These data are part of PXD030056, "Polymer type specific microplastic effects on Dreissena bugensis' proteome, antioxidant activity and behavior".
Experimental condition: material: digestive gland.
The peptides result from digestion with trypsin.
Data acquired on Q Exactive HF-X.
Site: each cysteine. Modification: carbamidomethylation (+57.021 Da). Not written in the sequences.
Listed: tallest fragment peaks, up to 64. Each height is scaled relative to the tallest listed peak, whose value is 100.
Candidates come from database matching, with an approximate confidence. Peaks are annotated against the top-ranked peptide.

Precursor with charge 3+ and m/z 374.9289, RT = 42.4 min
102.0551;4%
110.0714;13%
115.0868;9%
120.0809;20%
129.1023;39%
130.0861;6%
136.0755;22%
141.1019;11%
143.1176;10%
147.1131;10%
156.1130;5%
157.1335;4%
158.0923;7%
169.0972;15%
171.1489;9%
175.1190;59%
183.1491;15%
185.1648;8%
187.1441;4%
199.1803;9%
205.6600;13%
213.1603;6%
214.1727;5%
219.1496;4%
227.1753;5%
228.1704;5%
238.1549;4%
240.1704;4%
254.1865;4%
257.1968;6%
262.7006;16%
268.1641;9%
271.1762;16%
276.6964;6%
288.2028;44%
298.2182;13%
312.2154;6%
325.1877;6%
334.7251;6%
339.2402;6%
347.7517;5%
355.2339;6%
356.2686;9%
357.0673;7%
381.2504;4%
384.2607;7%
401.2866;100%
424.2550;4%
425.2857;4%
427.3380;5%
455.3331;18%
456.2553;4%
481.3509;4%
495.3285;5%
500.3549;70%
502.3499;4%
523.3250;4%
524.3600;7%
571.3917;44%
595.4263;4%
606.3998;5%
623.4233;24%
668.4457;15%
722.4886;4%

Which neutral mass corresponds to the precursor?
Evaluating 3 × (m/z − 1.00728) gives 1121.765 Da.

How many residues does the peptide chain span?
Its length is 10 residues.

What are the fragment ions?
[(175.12, "y1+ +R"), (288.20, "y2+ +I"), (401.29, "y3+ +I"), (500.35, "y4+ +V"), (571.39, "y5+ +A"), (668.45, "y6+ +P"), (334.73, "y6++"), (384.26, "y7++ +V"), (257.20, "b2+ +KK"), (129.10, "b2++"), (356.27, "b3+ +V"), (455.33, "b4+ +V"), (228.17, "b4++"), (276.70, "b5++ +P"), (623.42, "b6+ +A"), (312.22, "b6++"), (722.49, "b7+ +V"), (158.09, "y1-NH3+"), (271.18, "y2-NH3+"), (425.29, "y8-NH3++"), (240.17, "b2-NH3+"), (339.24, "b3-NH3+"), (606.40, "b6-NH3+"), (427.34, "a4+"), (595.43, "a6+"), (141.10, "int PA-CO"), (169.10, "int PA"), (185.16, "int VI-CO"), (199.18, "int II-CO"), (213.16, "int VI"), (227.18, "int II"), (268.16, "int VPA"), (381.25, "int PAVI")]

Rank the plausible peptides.
KKVVPAVIIR, very high, 99%